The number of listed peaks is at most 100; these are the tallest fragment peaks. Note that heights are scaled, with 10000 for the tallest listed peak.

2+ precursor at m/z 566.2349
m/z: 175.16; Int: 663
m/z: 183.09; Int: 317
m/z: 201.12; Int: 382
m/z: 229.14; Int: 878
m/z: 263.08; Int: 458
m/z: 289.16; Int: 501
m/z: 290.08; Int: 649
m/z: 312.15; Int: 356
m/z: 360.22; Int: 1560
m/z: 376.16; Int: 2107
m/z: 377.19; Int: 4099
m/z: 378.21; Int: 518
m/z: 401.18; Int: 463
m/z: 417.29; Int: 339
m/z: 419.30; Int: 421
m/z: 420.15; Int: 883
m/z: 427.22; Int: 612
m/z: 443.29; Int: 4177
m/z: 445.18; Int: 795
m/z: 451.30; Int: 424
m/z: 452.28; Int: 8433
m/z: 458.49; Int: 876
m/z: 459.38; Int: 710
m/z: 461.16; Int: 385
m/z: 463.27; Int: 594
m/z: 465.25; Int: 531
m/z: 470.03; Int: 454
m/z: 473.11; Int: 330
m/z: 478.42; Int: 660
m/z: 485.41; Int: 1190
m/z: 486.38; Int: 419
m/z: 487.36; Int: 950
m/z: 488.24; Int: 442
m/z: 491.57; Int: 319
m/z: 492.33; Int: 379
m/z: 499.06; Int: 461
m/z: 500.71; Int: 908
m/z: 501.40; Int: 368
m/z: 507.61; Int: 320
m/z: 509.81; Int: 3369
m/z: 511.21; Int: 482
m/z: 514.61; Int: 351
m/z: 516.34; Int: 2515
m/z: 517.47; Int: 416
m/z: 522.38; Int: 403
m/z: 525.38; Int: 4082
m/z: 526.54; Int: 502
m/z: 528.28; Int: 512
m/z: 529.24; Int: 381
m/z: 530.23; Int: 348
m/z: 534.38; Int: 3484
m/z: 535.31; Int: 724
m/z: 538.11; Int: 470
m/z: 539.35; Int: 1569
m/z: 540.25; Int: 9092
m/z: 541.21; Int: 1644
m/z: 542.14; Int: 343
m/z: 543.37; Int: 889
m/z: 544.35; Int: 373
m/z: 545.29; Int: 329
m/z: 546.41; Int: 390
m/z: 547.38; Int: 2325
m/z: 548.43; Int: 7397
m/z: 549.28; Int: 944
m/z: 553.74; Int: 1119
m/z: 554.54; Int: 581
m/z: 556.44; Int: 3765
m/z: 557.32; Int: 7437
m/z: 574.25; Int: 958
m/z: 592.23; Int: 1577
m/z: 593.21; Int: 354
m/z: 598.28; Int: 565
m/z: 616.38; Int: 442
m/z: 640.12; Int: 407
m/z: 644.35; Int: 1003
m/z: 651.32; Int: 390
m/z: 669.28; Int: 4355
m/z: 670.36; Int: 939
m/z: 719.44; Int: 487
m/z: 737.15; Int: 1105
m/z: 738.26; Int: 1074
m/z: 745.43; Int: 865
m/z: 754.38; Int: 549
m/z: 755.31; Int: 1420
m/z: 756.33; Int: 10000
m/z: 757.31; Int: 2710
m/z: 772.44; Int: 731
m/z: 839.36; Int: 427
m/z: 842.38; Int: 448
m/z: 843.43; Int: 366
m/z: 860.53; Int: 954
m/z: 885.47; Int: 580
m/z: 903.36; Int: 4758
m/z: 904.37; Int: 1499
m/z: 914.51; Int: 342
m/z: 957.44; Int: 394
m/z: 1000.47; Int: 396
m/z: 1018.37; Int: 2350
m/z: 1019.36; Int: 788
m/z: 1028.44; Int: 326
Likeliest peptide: LDM(+15.99)SEYSDR
Posterior probability: 99%
Close rivals: none close
Calculated monoisotopic mass: 1130.4550 Da
Precursor neutral mass: 1130.455 Da
Residues the ladder does not order: none
Fragment assignments: [(175.16, "y1"), (201.12, "a2"), (229.14, "b2"), (290.08, "y2"), (360.22, "y3-NH3"), (376.16, "b3"), (377.19, "y3"), (378.21, "y3 13C"), (445.18, "b4-H2O"), (452.28, "y7 2+"), (463.27, "b4"), (500.71, "y8-H2O 2+"), (509.81, "y8 2+"), (540.25, "y4"), (541.21, "y4 13C"), (557.32, "parent-H2O 2+"), (574.25, "b5-H2O"), (592.23, "b5"), (593.21, "b5 13C"), (651.32, "y5-H2O"), (669.28, "y5"), (670.36, "y5 13C"), (755.31, "b6"), (756.33, "y6"), (757.31, "y6 13C"), (842.38, "b7"), (903.36, "y7"), (904.37, "y7 13C"), (957.44, "b8"), (1000.47, "y8-H2O"), (1018.37, "y8"), (1019.36, "y8 13C")]

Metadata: The sample was digested using trypsin. Note that the data were acquired on LTQ Orbitrap Velos with CID fragmentation. MS2 resolution: low (0.5 m/z tolerance).